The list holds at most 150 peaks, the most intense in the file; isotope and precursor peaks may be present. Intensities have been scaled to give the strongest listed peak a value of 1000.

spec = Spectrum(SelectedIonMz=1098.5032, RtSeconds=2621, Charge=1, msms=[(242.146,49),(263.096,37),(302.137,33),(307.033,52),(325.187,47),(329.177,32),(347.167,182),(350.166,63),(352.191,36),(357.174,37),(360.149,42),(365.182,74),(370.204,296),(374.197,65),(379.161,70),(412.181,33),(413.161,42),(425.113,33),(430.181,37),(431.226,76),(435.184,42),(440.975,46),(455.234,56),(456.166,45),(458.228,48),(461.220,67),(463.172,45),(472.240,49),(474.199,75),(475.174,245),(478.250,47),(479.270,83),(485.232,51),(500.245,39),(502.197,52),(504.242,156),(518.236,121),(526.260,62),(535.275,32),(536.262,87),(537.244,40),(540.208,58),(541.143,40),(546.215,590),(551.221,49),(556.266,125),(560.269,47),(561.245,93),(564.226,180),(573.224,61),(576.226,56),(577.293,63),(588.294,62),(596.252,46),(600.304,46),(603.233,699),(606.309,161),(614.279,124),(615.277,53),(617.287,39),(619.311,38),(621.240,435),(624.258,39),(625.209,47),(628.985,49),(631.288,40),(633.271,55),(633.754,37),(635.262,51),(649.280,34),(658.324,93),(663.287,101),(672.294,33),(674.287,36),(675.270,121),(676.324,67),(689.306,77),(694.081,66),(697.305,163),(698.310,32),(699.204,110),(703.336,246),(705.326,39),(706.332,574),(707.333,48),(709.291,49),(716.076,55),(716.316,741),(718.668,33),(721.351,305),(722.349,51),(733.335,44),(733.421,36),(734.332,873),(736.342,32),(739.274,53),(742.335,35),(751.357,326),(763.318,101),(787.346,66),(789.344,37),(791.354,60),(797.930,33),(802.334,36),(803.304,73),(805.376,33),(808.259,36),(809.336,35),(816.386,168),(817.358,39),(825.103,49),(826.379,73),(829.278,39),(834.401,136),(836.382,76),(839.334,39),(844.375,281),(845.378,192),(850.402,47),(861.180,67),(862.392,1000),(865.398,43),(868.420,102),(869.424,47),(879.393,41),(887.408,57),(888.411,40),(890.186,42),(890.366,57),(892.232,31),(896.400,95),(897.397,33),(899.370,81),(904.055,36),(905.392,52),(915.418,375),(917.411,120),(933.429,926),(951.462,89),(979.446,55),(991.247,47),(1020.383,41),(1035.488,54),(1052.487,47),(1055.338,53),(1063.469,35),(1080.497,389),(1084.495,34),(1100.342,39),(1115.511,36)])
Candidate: ETFDAGLQAF - confident
Formula: C50H71N11O17
Calculated mass: 1097.5029 Da
Precursor mass error: -6.4 ppm
Backbone bonds with an ion: 8 of 9
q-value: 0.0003
Species: Homo sapiens
Neutral mass: 1097.496 Da
Peak annotations: 242.15 is int. LQ, 347.17 is y3-H2O+, 350.17 is a3+, 357.17 is int. DAGL, 365.18 is y3+, 370.20 is int. AGLQ, 435.18 is int. TFDA, 535.28 is y5+, 546.22 is b5-H2O+, 564.23 is b5+, 603.23 is b6-H2O+, 606.31 is y6+, 621.24 is b6+, 703.34 is y7-H2O+, 706.33 is a7+, 707.33 is a7+ isotope, 716.32 is b7-H2O+, 721.35 is y7+, 722.35 is y7+ isotope, 734.33 is b7+, 834.40 is a8+, 844.38 is b8-H2O+, 845.38 is b8-H2O+ isotope, 850.40 is y8-H2O+, 862.39 is b8+, 868.42 is y8+, 869.42 is y8+ isotope, 915.42 is b9-H2O+, 933.43 is b9+, 951.46 is y9-H2O+, 1080.50 is precursor-H2O+

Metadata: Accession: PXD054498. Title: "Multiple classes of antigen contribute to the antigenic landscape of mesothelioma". Species: Homo sapiens. Sample conditions: material: pleural effusion cells; clinical group: epithelioid malignant pleural mesothelioma; extract: HLA class I peptides (W6/32 immunoprecipitation). These peptides were analyzed without prior protease digestion. Spectra were acquired on Bruker Daltonics timsTOF series.